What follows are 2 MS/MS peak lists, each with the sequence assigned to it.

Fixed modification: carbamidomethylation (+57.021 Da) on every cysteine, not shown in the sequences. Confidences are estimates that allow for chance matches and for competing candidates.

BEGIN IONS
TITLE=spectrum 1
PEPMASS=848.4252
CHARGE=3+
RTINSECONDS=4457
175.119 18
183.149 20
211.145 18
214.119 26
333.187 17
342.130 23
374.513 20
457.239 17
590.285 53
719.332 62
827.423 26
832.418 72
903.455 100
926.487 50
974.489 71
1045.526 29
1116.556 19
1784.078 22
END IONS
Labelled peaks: 175.119 is y1, 214.119 is AAA internal, 333.187 is y3, 457.239 is b4, 590.285 is y5, 719.332 is y6, 832.418 is y7, 903.455 is y8, 974.489 is y9, 1045.526 is y10, 1116.556 is y11
Candidate peptides:
* VTQQNASLVQESAAAAAALEEQASR | 90%
Share of listed intensity explained: 73%
Protein's organism: Escherichia coli

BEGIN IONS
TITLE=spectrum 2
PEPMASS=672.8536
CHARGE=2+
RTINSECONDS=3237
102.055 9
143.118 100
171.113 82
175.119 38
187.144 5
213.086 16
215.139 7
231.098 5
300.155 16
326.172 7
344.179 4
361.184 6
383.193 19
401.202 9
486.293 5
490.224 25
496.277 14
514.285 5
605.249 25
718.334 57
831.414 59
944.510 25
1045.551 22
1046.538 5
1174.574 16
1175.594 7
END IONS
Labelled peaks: 102.055 is immonium E, 143.118 is a2, 171.113 is b2, 175.119 is y1, 187.144 is TL-28 internal, 213.086 is ET-18 internal, 215.139 is TL internal, 231.098 is ET internal, 300.155 is b3, 326.172 is ETL-18 internal, 344.179 is ETL internal, 361.184 is y3, 383.193 is b4-18, 401.202 is b4, 486.293 is a5, 490.224 is y4, 496.277 is b5-18, 514.285 is b5, 605.249 is y5, 718.334 is y6, 831.414 is y7, 944.510 is y8, 1045.551 is y9
Candidate peptides:
* AVETLILDEADR | 99%
Share of listed intensity explained: 95%
Protein's organism: Escherichia coli

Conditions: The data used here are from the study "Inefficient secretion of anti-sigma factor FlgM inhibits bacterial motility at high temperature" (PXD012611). Sample species: Escherichia coli. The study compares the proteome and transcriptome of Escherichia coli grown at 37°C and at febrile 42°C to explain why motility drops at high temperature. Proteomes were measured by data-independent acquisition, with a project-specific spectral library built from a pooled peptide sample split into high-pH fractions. Conditions of this sample: run type: fraction series; material: cells; pool: peptides of all growth temperatures (37°C and 42°C); extract: high pH reversed-phase peptide fraction. The sample was digested using trypsin. Note that the instrument was Q Exactive.